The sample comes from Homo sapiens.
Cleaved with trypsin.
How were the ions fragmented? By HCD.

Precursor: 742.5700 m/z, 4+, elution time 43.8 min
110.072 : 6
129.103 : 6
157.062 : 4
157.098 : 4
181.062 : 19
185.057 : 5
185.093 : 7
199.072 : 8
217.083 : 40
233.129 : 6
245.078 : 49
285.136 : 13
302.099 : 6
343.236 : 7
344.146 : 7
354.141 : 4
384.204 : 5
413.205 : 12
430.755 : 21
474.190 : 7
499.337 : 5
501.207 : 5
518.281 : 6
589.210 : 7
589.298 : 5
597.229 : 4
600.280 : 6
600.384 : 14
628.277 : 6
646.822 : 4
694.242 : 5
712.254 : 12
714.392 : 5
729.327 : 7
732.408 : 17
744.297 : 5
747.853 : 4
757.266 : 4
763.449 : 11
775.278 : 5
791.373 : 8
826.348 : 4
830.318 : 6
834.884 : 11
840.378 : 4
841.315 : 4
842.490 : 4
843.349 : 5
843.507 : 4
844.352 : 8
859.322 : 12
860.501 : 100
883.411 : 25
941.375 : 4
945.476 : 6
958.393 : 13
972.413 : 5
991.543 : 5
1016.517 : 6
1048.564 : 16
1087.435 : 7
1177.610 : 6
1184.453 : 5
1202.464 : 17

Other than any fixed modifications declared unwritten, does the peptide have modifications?
No.

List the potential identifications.
#1 DEVFHTDQDDPSSSDDEGMPYTRPVK (confidence 0.99)

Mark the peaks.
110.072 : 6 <imm(H)>
129.103 : 6 <y1-18>
157.062 : 4 <?>
157.098 : 4 <internal PS-28>
181.062 : 19 <?>
185.057 : 5 <?>
185.093 : 7 <internal PS>
199.072 : 8 <?>
217.083 : 40 <a2>
233.129 : 6 <?>
245.078 : 49 <b2>
285.136 : 13 <internal FH>
302.099 : 6 <internal DEG>
343.236 : 7 <y3>
344.146 : 7 <b3>
354.141 : 4 <internal HTD>
384.204 : 5 <internal VFH>
413.205 : 12 <?>
430.755 : 21 <y7^2+>
474.190 : 7 <?>
499.337 : 5 <y4>
501.207 : 5 <?>
518.281 : 6 <?>
589.210 : 7 <internal PSSSDD>
589.298 : 5 <?>
597.229 : 4 <?>
600.280 : 6 <a5>
600.384 : 14 <y5>
628.277 : 6 <b5>
646.822 : 4 <y11^2+>
694.242 : 5 <?>
712.254 : 12 <?>
714.392 : 5 <internal PYTRPV>
729.327 : 7 <b6>
732.408 : 17 <?>
744.297 : 5 <?>
747.853 : 4 <y13^2+>
757.266 : 4 <?>
763.449 : 11 <y6>
775.278 : 5 <?>
791.373 : 8 <y14^2+>
826.348 : 4 <?>
830.318 : 6 <?>
834.884 : 11 <y15^2+>
840.378 : 4 <?>
841.315 : 4 <?>
842.490 : 4 <y7-18>
843.349 : 5 <?>
843.507 : 4 <?>
844.352 : 8 <b7>
859.322 : 12 <?>
860.501 : 100 <y7>
883.411 : 25 <y16^2+>
941.375 : 4 <?>
945.476 : 6 <?>
958.393 : 13 <?>
972.413 : 5 <b8>
991.543 : 5 <y8>
1016.517 : 6 <?>
1048.564 : 16 <y9>
1087.435 : 7 <b9>
1177.610 : 6 <y10>
1184.453 : 5 <b21^2+>
1202.464 : 17 <b10>

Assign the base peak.
m/z 860.501 is assigned as y7, that is, the last 7 residues (PYTRPVK), charge 1+.

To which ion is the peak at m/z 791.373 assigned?
The m/z 791.373 peak is y14^2+, meaning the last 14 residues (SSDDEGMPYTRPVK), charge 2+.

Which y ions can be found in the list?
y3, y4, y5, y6, y7, y8, y9, y10, y11, y13, y14, y15 and y16.

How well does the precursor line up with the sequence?
Error in ppm: -0.1 (calculated m/z 742.5701).